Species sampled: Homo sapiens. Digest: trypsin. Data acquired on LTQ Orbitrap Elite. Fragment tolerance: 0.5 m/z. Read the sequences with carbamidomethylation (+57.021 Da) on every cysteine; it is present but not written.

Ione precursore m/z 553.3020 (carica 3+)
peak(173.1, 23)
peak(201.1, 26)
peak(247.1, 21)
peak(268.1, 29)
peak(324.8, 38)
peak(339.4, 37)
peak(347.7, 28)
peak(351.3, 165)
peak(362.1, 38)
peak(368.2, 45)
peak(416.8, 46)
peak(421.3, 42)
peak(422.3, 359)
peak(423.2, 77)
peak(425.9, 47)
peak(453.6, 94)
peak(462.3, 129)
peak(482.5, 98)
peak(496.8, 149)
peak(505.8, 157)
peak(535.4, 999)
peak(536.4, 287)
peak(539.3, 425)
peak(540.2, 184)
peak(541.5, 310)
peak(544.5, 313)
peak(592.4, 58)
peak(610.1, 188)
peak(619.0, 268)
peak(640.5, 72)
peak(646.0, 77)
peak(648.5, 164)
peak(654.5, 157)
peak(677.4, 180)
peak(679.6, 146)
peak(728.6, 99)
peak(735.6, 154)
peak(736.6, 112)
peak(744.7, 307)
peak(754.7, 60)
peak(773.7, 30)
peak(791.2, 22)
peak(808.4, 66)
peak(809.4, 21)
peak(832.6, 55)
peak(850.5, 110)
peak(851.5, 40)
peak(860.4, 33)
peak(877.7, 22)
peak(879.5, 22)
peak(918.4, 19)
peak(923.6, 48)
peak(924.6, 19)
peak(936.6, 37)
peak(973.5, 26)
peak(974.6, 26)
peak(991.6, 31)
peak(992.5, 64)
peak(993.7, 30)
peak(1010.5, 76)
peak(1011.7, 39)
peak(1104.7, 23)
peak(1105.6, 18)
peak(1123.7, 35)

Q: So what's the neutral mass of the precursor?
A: The value is 1656.884 Da, the product of (m/z − 1.00728) and 3.

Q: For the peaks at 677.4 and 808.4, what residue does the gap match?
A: Measured gap 131.0 versus residue mass 131.0: a match to methionine (M).

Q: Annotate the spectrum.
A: y3 at 351.3, y4 at 422.3, y5 at 535.4, y6 at 648.5, y6²⁺ at 324.8, y7 at 735.6, y7²⁺ at 368.2, y8 at 850.5, y8²⁺ at 425.9, y11²⁺ at 592.4, b6 at 677.4, b7 at 808.4, b8²⁺ at 462.3, b9 at 1010.5, b9²⁺ at 505.8, b11²⁺ at 619.0, b12²⁺ at 654.5, y8-H2O at 832.6, y8-H2O²⁺ at 416.8, y9-H2O²⁺ at 482.5, b9-H2O at 992.5, b9-H2O²⁺ at 496.8, y4 M+1 at 423.2, y5 M+1 at 536.4, b7 M+1 at 809.4, y8 M+1 at 851.5

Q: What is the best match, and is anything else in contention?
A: K[Label:2H(4)]DLNSDMDSILASLK[Label:2H(4)] (almost certain)

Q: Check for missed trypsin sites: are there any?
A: No missed sites.